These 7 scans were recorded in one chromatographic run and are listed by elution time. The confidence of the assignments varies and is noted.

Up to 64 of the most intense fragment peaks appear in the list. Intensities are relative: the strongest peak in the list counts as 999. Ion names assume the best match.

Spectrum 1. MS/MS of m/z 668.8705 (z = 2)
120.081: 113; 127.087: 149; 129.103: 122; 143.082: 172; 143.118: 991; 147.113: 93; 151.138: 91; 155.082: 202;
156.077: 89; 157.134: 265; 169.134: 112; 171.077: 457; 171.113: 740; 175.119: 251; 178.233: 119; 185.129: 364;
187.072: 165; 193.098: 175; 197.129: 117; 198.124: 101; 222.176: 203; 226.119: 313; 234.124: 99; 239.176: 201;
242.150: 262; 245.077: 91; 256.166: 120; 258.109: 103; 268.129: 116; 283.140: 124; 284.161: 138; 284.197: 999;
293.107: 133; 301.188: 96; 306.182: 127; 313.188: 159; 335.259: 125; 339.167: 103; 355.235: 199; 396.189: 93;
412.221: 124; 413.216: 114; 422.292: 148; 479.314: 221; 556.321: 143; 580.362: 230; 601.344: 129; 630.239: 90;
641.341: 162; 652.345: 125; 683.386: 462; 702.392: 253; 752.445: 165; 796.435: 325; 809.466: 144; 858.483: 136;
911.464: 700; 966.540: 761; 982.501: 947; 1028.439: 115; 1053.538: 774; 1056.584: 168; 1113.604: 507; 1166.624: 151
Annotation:
143.082 internal AA
143.118 a2
151.138 y1
157.134 internal LA-CO
171.113 b2
185.129 internal LA
187.072 internal AD
222.176 y2
245.077 internal DE
256.166 internal LAA
258.109 internal AAD
284.197 b3
335.259 y3
355.235 b4
422.292 y4
479.314 y5
580.362 y6
796.435 y8
911.464 y9
982.501 y10
1053.538 y11
1166.624 y12
Candidate: GILAADESTGSIAK[Label:2H(4)]
ID confidence: very high, 99%
Also possible: -
Precursor mass error: +6.0 ppm
Share of listed intensity explained: 51%
Bond coverage: 11 of 13
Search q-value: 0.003
Protein: Fructose-bisphosphate aldolase A (ALDOA, P04075)
Residues whose order the peaks leave open: G1-I2, E7-S8

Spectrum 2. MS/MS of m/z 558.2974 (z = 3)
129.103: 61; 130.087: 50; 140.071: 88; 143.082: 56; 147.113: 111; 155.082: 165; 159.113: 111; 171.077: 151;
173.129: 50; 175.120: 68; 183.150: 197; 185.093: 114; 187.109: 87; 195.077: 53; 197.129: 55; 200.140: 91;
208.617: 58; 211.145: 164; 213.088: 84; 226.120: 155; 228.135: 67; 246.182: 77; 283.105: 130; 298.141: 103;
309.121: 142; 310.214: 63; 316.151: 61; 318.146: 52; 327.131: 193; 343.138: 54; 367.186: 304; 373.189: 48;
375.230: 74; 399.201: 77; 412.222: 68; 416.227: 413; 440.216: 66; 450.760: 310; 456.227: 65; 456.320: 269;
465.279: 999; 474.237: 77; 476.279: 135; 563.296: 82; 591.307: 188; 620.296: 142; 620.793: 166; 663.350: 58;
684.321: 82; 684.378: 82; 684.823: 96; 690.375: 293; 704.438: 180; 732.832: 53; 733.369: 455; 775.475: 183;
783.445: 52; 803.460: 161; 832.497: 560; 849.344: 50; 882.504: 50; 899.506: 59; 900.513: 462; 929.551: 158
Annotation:
213.088 b2-H2O
298.141 internal LDS-H2O
310.214 internal PLV
316.151 internal LDS
327.131 b3-H2O
375.230 y3
440.216 b4-H2O
450.760 y8^2
476.279 y4
591.307 y5
663.350 internal PLVDTH
690.375 y6
803.460 y7
882.504 y8-H2O
900.513 y8
Candidate: ETNLDSLPLVDTHSK[Label:2H(4)]
ID confidence: high, 90%
Also possible: -
Precursor mass error: +5.2 ppm
Share of listed intensity explained: 24%
Bond coverage: 6 of 14
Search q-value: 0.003
Protein: Vimentin (VIM, P08670)
Residues whose order the peaks leave open: E1-L7, H13-K15

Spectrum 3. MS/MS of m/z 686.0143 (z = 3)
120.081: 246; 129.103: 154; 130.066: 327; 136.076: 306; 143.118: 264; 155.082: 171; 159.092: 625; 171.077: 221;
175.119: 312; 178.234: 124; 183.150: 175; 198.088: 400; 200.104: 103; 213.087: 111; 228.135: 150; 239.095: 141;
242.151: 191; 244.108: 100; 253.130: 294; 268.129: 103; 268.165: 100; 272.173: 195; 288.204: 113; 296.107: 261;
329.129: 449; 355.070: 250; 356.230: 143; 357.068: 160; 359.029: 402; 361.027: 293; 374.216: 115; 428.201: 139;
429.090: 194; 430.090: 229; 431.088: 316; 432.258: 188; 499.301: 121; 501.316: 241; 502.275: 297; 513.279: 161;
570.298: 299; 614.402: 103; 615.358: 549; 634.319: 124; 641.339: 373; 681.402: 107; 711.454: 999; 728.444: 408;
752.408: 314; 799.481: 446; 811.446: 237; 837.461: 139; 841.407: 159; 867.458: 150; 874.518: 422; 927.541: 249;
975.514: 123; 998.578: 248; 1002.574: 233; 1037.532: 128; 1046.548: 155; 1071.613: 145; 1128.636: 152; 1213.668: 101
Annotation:
175.119 y1
198.088 b2
329.129 b3
374.216 y3
428.201 b4
502.275 y4
615.358 y5
728.444 y6
799.481 y7
927.541 y8
998.578 y9
1213.668 y11
Candidate: [Carbamyl]-GPMVSAQESQAQAILQQAR
ID confidence: high, 90%
Also possible: -
Precursor mass error: +2.1 ppm
Share of listed intensity explained: 24%
Bond coverage: 12 of 18
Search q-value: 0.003
Protein: Collagen alpha-1(V) chain (COL5A1, P20908)
Residues whose order the peaks leave open: G1-P2, S5-E8, S9-Q10, Q17-A18

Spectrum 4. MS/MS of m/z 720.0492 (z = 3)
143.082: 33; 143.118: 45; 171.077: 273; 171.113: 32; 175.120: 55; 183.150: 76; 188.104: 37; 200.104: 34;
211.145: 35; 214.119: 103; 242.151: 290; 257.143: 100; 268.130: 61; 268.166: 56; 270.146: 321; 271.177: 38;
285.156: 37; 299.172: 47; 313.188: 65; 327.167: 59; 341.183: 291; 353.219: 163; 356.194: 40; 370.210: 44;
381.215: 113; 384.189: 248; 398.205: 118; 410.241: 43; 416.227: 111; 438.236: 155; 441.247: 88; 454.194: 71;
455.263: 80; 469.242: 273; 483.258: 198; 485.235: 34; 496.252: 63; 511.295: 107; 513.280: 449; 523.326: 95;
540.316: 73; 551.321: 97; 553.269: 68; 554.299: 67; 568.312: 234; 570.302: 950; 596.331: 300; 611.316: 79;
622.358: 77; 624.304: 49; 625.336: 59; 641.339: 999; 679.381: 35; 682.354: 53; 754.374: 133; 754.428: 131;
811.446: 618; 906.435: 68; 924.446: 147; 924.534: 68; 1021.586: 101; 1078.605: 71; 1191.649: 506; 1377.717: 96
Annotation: none
Candidate: no peptide assigned

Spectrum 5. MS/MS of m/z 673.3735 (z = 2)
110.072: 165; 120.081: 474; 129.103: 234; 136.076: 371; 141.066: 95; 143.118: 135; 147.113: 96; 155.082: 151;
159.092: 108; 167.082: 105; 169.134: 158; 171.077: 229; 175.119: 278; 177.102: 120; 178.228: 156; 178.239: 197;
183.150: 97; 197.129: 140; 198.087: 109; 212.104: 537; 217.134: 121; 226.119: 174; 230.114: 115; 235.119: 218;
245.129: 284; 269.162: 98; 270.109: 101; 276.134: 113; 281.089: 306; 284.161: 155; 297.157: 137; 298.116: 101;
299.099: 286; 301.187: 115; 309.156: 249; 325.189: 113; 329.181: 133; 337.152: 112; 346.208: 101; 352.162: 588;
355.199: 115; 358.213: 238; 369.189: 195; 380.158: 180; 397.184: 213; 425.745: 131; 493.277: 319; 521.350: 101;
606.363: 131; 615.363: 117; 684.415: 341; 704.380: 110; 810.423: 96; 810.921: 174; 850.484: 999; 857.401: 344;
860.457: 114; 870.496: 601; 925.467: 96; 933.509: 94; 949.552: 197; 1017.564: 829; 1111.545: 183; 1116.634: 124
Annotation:
120.081 Imm-F
136.076 Imm-Y
141.066 b2-H2O
159.092 Imm-W
212.104 b3-H2O
230.114 b3
301.187 a4
329.181 b4
521.350 y4
684.415 y5
870.496 y6
1017.564 y7
1116.634 y8
Candidate: GTAVFWYNLLR[Label:13C(6)]
ID confidence: very high, 99%
Also possible: -
Precursor mass error: +2.9 ppm
Share of listed intensity explained: 29%
Bond coverage: 5 of 10
Protein: Prolyl 4-hydroxylase subunit alpha-2 (P4HA2, O15460)
Residues whose order the peaks leave open: G1-A3, N8-R11

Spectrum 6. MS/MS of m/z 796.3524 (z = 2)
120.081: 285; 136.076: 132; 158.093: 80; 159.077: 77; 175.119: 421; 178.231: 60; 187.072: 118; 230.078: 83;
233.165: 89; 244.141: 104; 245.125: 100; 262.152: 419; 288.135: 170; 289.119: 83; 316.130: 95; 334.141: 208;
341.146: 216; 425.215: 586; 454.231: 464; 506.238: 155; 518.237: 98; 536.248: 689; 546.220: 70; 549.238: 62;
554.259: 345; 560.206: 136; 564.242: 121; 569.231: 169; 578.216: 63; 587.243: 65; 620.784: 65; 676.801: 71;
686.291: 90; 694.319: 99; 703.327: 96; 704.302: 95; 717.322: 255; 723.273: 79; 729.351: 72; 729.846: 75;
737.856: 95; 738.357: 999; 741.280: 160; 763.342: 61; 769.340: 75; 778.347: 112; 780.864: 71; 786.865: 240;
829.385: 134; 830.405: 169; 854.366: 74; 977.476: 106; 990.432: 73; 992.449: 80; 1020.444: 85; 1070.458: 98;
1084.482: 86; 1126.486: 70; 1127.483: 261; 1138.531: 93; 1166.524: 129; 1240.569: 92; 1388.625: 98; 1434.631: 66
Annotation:
120.081 Imm-F
136.076 Imm-Y
158.093 y1-NH3
159.077 a2
175.119 y1
187.072 b2
244.141 y2-H2O
245.125 y2-NH3
262.152 y2
316.130 b3-H2O
334.141 b3
425.215 y3
560.206 y4-H2O
564.242 y9-H2O^2
578.216 y4
620.784 y10-H2O^2
694.319 y11-H2O^2
703.327 y11^2
723.273 y5-H2O
741.280 y5
854.366 y6
1070.458 y8-H2O
1127.483 y9-H2O
1240.569 y10-H2O
1388.625 y11-NH3
Candidate: DAFLGSFLYEYSR plus an aluminium ion in place of three protons (+23.958 Da), site not determined
ID confidence: high, 90%
Also possible: -
Protein: Albumin (ALB, P02769)

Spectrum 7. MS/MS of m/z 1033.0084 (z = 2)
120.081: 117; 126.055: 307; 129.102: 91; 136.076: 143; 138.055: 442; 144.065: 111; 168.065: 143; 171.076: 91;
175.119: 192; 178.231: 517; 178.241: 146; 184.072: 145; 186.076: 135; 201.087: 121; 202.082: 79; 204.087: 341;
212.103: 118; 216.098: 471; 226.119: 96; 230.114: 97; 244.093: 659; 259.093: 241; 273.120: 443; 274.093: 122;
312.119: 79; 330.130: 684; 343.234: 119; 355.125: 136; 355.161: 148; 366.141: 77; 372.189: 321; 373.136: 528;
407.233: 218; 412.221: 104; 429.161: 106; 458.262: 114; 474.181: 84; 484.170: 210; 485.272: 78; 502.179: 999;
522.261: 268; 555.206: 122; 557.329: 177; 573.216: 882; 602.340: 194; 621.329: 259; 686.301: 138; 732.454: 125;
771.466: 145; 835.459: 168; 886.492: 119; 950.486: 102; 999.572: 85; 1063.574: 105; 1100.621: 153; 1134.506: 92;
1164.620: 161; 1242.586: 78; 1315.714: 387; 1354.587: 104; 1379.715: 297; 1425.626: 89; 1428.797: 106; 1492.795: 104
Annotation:
129.102 y1-H2O
201.087 internal AE
212.103 internal QT-H2O
216.098 a2
230.114 internal QT
244.093 b2
259.093 internal EE
312.119 internal AEE-H2O
330.130 internal AEE
343.234 y3-CH4SO
355.125 b3-H2O
373.136 b3
407.233 y3
458.262 y4-CH4SO
474.181 a4
484.170 b4-H2O
502.179 b4
522.261 y4
555.206 b5-H2O
557.329 y5-CH4SO
573.216 b5
621.329 y5
686.301 b6
771.466 y7-CH4SO
835.459 y7
886.492 y8-CH4SO
950.486 y8
999.572 y9-CH4SO
1063.574 y9
1100.621 y10-CH4SO
1164.620 y10
1315.714 y12-CH4SO
1379.715 y12
1428.797 y13-CH4SO
1492.795 y13
Candidate: [Carbamidomethyl]-DAEEAISQTIDTIVDM[Oxidation]IK
ID confidence: moderate, 65%
Also possible: D[Carbamidomethyl]AEEAISQTIDTIVDM[Oxidation]IK (very low, 5%); anything else (very low, 30%)
Same sequence; the site is what is uncertain.

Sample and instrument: Sample origin: Homo sapiens. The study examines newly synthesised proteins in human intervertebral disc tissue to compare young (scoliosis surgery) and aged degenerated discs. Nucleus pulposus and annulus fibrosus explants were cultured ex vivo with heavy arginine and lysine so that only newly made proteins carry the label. Digestion was done with trypsin. The instrument was Orbitrap Fusion Lumos, and the fragmentation method was HCD.